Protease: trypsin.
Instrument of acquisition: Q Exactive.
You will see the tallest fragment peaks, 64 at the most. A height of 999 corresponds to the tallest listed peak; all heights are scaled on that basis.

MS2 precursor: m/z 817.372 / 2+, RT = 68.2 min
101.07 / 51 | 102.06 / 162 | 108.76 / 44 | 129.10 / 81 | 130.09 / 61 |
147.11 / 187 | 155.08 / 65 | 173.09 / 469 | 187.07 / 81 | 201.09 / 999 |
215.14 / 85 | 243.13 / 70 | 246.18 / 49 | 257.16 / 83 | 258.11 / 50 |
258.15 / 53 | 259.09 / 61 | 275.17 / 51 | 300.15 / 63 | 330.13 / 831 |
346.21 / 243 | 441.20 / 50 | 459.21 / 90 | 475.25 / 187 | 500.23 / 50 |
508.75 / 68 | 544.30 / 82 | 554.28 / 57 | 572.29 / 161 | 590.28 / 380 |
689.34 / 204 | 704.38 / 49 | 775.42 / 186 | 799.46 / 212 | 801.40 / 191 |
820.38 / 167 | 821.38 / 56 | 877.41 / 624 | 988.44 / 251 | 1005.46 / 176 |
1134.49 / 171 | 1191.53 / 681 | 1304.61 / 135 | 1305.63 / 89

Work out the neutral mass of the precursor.
The expression (m/z − 1.00728) × 2 evaluates to 1632.729 Da.

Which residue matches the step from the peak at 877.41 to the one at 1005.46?
The peaks are 128.05 apart, matching glutamine (Q) with residue mass 128.06.

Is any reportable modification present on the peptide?
Modifications to report: none.

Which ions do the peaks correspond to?
147.11 = y1, 275.17 = y2, 346.21 = y3, 475.25 = y4, 590.28 = y5, 689.34 = y6, 820.38 = y7, 877.41 = y8, 1005.46 = y9, 1134.49 = y10, 1191.53 = y11, 1304.61 = y12, 201.09 = b2, 330.13 = b3, 500.23 = b5, 129.10 = y1-H2O, 130.09 = y1-NH3, 257.16 = y2-H2O, 258.15 = y2-NH3, 988.44 = y9-NH3, 173.09 = a2, 187.07 = internal GE, 215.14 = internal EL-CO, 243.13 = internal EL, 258.11 = internal EQ, 259.09 = internal EE, 300.15 = internal ELG, 101.07 = Q immonium, 102.06 = E immonium

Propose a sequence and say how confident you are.
AEELGEQGMVDEAQK - high

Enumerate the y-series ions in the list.
y1, y2, y3, y4, y5, y6, y7, y8, y9, y10, y11 and y12.

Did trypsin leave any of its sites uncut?
None present.